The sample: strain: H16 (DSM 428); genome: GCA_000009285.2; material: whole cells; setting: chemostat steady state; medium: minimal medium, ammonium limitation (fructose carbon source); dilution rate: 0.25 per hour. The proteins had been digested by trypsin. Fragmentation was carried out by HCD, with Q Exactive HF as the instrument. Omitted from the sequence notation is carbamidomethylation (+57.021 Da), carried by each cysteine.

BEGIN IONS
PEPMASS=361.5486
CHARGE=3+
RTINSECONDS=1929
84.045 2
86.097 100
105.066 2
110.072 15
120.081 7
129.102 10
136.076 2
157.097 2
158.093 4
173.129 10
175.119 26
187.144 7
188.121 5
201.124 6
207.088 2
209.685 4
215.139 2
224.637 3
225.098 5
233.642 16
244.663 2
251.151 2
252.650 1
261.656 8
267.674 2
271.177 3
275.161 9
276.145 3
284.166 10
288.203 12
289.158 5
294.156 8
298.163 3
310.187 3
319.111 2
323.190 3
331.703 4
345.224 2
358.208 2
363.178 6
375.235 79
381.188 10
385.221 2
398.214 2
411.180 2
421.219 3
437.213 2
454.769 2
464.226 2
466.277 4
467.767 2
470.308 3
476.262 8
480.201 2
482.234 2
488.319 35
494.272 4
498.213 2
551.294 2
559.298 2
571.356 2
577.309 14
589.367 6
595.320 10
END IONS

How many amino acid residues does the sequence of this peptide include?
A total of 10 residues.

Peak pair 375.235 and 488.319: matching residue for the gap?
The difference is 113.084, which corresponds to leucine or isoleucine (L/I), residue mass 113.084.

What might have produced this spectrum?
GVHSITLSLR, probability 0.99

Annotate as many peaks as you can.
175.119 y1; 288.203 y2; 375.235 y3; 188.121 y3²⁺; 488.319 y4; 244.663 y4²⁺; 589.367 y5; 157.097 b2; 294.156 b3; 381.188 b4; 494.272 b5; 595.320 b6; 298.163 b6²⁺; 158.093 y1-NH3; 271.177 y2-NH3; 358.208 y3-NH3; 470.308 y4-H2O; 571.356 y5-H2O; 276.145 b3-H2O; 363.178 b4-H2O; 476.262 b5-H2O; 577.309 b6-H2O; 289.158 b6-H2O²⁺; 129.102 a2; 466.277 a5; 173.129 internal SI-CO; 187.144 internal IT-CO; 201.124 internal SI; 207.088 internal HS-H2O; 215.139 internal IT; 225.098 internal HS; 86.097 Imm-L/I; 110.072 Imm-H

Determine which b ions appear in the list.
b2, b3, b4, b5 and b6.